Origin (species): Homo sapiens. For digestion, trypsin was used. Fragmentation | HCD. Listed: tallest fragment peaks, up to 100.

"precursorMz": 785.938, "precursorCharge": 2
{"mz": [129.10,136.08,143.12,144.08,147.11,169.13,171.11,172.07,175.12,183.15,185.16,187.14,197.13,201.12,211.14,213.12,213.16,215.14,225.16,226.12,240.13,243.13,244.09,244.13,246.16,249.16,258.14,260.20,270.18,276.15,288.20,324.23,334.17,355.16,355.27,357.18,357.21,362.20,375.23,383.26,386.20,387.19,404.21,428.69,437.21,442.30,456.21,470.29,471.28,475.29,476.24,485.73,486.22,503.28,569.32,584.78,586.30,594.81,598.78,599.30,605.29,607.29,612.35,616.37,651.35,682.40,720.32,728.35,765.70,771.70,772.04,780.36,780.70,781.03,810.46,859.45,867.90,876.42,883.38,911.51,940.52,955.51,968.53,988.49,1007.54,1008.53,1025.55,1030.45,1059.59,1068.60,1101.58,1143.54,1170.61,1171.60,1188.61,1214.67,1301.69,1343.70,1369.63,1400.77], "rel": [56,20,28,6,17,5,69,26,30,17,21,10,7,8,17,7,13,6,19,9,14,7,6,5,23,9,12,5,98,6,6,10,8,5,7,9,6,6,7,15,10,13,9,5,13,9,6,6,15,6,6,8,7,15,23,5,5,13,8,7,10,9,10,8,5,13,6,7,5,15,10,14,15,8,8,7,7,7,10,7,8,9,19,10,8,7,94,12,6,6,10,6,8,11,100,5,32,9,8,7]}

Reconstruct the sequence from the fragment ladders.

At charge 2+, a precursor m/z of 785.938 gives a neutral mass of 1569.861 Da.

Reading from the C-terminal end, the y series starts at water plus a proton (19.018):
y1 175.12: +156.10 = R
y2 288.20: +113.08 = L/I
y3 375.23: +87.03 = S
y5 569.32: +194.09 = a gap that may be G + H, or P + P (this step gives no order)
y6 682.40: +113.08 = L/I
y7 810.46: +128.06 = Q
y8 911.51: +101.05 = T
y9 968.53: +57.02 = G
y10 1025.55: +57.02 = G
y11 1188.61: +163.06 = Y
y12 1301.69: +113.08 = L/I
y13 1400.77: +99.08 = V
From the final y ion to the whole peptide (MH+): 170.10 = a gap that may be A + V, or G + L/I (this step gives no order)

b-ion ladder, read starting at the N-terminus, from a single proton (1.007):
b2 171.11: +170.10 = a gap that may be A + V, or G + L/I (this step gives no order)
b3 270.18: +99.07 = V
b4 383.26: +113.08 = L/I
b? 1059.59: +676.33 = an unread stretch

Between the cleavages of b 1059.59 and y 569.32, by the precursor mass: 57.03 = G
Between the cleavages of b 1059.59 and y 375.23, by the precursor mass: 137.06 = H

From these steps alone: <170.10>VLYGGTQLGHSLR. Each L may be isoleucine.

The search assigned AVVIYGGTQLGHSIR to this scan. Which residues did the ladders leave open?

170.10 Da is AV, whose residues add up to 170.106.
Whole peptide: calculated 1569.863 Da, measured 1569.861.

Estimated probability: 99%
Fragment matches:
- y1, 175.12
- y2, 288.20
- y3, 375.23
- y5, 569.32
- y6, 682.40
- y7, 810.46
- y8, 911.51
- y9, 968.53
- y10, 1025.55
- y11, 1188.61
- y11 2+, 594.81
- y12, 1301.69
- y12 2+, 651.35
- y13, 1400.77
- b2, 171.11
- b3, 270.18
- b4, 383.26
- b11, 1059.59
- y10-H2O, 1007.54
- y10-NH3, 1008.53
- y11-NH3, 1171.60
- y11-NH3 2+, 586.30
- a2, 143.12
- a4, 355.27
- internal VI-CO, 185.16
- internal SI, 201.12
- internal VI, 213.16
- internal IYG, 334.17
- immonium Y, 136.08